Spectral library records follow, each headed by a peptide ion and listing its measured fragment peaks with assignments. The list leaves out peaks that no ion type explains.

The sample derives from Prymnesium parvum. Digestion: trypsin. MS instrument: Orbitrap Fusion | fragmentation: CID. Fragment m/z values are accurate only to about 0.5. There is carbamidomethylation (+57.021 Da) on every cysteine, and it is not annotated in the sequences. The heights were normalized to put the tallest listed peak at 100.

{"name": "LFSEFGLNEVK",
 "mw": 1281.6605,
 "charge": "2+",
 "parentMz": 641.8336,
 "ms2": {"233.20": [17, "a2"], "261.10": [29, "b2"], "348.20": [8, "b3"], "459.18": [13, "b4-H2O"], "477.31": [9, "b4"], "489.29": [13, "y4"], "606.21": [9, "b5-H2O"], "624.31": [10, "b5"], "632.81": [65, "precursor-H2O 2+"], "659.40": [40, "y6"], "806.55": [33, "y7"], "935.49": [11, "y8"], "1022.53": [100, "y9"]}}
Confidence: 99%

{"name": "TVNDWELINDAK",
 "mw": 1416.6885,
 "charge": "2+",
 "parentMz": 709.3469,
 "ms2": {"218.20": [12, "y2"], "333.26": [20, "y3"], "430.22": [31, "b4"], "447.22": [100, "y4"], "560.30": [48, "y5"], "598.29": [14, "b5-H2O"], "599.26": [20, "b5-NH3"], "616.25": [17, "b5"], "673.45": [47, "y6"], "701.30": [61, "precursor-NH3 2+"], "728.33": [13, "b6-NH3"], "802.50": [51, "y7"], "841.45": [23, "b7-NH3"], "858.45": [13, "b7"], "953.47": [16, "b8-H2O"], "954.53": [44, "b8-NH3"], "955.47": [20, "b8-NH3 M+1"], "988.54": [17, "y8"], "1217.65": [29, "y10"]}}
Confidence: 99%

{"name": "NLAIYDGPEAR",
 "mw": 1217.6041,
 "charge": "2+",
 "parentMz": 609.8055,
 "ms2": {"228.14": [41, "b2"], "299.13": [63, "b3"], "412.25": [53, "b4"], "529.24": [38, "y5"], "575.36": [30, "b5"], "600.32": [66, "precursor-H2O 2+"], "644.29": [35, "y6"], "690.26": [23, "b6"], "807.42": [100, "y7"], "816.42": [16, "a8"], "920.47": [62, "y8"], "991.48": [56, "y9"]}}
Confidence: 99%